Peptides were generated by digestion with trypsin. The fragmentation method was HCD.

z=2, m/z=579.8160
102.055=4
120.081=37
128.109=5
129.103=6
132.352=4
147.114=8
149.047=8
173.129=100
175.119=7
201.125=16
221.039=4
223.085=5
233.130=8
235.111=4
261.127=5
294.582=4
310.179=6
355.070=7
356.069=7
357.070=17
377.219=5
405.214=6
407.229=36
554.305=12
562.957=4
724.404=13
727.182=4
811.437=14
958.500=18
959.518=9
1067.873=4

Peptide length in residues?
10 residues.

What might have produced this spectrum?
SIFSGLFPYK, very strong, 99%

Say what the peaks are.
120.081 = F immonium, 129.103 = y1-H2O+, 147.114 = y1+, 173.129 = a2+, 201.125 = b2+, 233.130 = int(PY-CO), 235.111 = int(FS), 261.127 = int(PY), 310.179 = y2+, 405.214 = int(IFSG), 407.229 = y3+, 554.305 = y4+, 724.404 = y6+, 811.437 = y7+, 958.500 = y8+

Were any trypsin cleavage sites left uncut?
It has none.

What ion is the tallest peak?
The m/z 173.129 peak is a2+, meaning the first 2 residues (SI), charge 1+, minus CO.

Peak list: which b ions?
b2.